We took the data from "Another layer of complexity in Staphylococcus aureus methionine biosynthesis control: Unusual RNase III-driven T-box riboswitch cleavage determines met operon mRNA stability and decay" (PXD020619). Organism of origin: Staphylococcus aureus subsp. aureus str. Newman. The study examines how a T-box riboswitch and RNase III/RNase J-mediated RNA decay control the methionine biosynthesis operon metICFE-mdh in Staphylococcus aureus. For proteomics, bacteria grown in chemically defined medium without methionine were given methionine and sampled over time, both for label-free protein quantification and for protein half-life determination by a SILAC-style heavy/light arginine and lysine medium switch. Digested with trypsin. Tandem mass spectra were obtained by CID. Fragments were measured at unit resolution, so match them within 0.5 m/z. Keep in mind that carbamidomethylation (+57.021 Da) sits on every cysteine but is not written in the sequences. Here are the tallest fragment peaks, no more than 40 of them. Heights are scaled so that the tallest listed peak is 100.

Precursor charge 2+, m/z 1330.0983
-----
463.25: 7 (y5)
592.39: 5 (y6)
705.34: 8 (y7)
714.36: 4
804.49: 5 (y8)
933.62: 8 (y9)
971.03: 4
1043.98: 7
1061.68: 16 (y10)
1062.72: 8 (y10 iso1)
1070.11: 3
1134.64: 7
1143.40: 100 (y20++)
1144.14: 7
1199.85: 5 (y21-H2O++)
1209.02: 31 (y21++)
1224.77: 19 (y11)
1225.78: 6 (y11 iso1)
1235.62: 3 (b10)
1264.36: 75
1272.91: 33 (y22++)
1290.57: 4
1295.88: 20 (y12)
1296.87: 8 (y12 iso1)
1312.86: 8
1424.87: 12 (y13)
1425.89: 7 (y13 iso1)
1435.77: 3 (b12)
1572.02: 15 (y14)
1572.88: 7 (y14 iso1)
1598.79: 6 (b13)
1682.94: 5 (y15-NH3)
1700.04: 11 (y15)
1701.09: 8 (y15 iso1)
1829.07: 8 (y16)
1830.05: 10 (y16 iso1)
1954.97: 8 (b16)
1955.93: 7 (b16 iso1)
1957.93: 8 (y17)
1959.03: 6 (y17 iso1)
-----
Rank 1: DQMPTEEEQFEAYKEVLEAMGGK
Chance of being right: 99%
Elemental formula: C114H175N27O42S2; Calculated mass: 2658.1829 Da; Matched intensity: 77%; Cleavages seen: 16 of 22; Source protein: Phosphoenolpyruvate-protein phosphotransferase (ptsI, P51183); Residues: 307-329; Protein's organism: Staphylococcus aureus; Residues whose order the peaks leave open: P4-E6, A19-K23